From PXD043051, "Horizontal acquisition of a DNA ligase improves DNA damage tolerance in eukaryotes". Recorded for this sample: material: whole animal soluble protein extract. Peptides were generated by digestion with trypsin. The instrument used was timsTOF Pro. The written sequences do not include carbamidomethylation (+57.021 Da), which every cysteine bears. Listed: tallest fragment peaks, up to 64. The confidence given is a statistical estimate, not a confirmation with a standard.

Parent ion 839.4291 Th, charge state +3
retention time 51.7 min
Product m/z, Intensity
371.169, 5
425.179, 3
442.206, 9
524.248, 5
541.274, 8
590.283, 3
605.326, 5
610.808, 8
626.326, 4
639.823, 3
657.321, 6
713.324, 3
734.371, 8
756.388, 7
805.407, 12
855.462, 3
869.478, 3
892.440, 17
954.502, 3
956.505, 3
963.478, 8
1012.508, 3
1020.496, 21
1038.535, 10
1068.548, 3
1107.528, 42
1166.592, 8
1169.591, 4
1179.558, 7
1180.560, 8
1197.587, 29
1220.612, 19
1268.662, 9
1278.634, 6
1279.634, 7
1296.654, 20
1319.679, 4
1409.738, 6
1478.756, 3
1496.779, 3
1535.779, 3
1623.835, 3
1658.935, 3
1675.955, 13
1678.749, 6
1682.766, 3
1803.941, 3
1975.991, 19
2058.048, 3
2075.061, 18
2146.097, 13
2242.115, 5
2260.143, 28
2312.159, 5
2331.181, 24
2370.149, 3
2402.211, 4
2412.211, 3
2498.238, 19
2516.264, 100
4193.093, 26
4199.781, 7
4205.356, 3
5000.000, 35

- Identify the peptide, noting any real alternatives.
  NAANAVGDKINEVISGSSAEANKEK - almost certain

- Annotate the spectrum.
  371.169 [b4], 425.179 [b5-NH3], 442.206 [b5], 524.248 [b6-NH3], 541.274 [b6], 610.808 [y12++], 639.823 [b13-H2O++], 713.324 [b8], 954.502 [b10], 963.478 [y9], 1020.496 [y10], 1068.548 [b11], 1107.528 [y11], 1169.591 [a12], 1180.560 [b12-NH3], 1197.587 [b12], 1220.612 [y12], 1268.662 [a13], 1278.634 [b13-H2O], 1279.634 [b13-NH3], 1296.654 [b13], 1319.679 [y13], 1409.738 [b14], 1478.756 [b15-H2O], 1496.779 [b15], 1535.779 [b16-H2O], 1803.941 [y17], 1975.991 [y19], 2058.048 [y20-NH3], 2075.061 [y20], 2146.097 [y21], 2242.115 [y22-H2O], 2260.143 [y22], 2331.181 [y23], 2370.149 [b24], 2402.211 [y24], 2516.264 [prec]

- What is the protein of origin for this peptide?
  Uncharacterized protein (XAT740_LOCUS16725, A0A814LSF6, Adineta ricciae), residues 6 to 30 (other genes whose proteins hold it: 2).

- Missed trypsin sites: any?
  2 left uncut: after K9 and K23.

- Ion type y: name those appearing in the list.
  y9, y10, y11, y12, y13, y17, y19, y20, y21, y22, y23 and y24.